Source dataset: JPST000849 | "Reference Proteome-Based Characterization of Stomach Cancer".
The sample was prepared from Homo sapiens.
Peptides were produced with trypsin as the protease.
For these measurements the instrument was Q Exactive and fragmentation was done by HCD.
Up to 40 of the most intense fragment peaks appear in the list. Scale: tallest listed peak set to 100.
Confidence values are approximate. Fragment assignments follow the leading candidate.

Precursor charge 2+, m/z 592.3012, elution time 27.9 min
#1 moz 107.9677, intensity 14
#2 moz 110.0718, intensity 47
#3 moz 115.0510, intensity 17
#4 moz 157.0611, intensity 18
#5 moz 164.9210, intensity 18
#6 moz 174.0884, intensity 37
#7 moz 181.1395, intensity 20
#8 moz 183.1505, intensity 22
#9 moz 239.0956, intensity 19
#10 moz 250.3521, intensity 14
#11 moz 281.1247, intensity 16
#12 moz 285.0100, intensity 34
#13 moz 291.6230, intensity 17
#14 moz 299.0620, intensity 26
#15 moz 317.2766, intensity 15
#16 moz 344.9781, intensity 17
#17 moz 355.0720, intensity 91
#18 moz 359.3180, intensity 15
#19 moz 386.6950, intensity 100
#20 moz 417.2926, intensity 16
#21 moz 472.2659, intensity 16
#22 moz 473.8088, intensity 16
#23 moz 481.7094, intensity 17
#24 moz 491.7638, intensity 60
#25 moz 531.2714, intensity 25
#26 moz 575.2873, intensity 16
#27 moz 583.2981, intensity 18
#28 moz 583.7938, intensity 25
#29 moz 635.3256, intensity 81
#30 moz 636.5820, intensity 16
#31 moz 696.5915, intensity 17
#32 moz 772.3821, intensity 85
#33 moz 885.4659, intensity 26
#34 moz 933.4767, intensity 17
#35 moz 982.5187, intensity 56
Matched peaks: 181.14 y1 +R(+6.02); 472.27 y3 +YQ; 635.33 y4 +Y; 772.38 y5 +H; 386.70 y5²⁺; 885.47 y6 +L; 982.52 y7 +P; 491.76 y7²⁺; 281.12 b3-H2O; 531.27 b5-H2O; 174.09 a2; 583.30 precursor-H2O²⁺; 583.79 precursor-NH3²⁺; 110.07 H immonium
Possible peptides:
1. NSPLHYYQR(+6.02) | confident
Modifications: a heavy SILAC label on R9
Theoretical neutral mass: 1182.5877 Da
Precursor mass error: +0.1 ppm
Share of listed intensity explained: 58%
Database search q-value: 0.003
Protein: Transmembrane protein 45B (TMEM45B, Q96B21)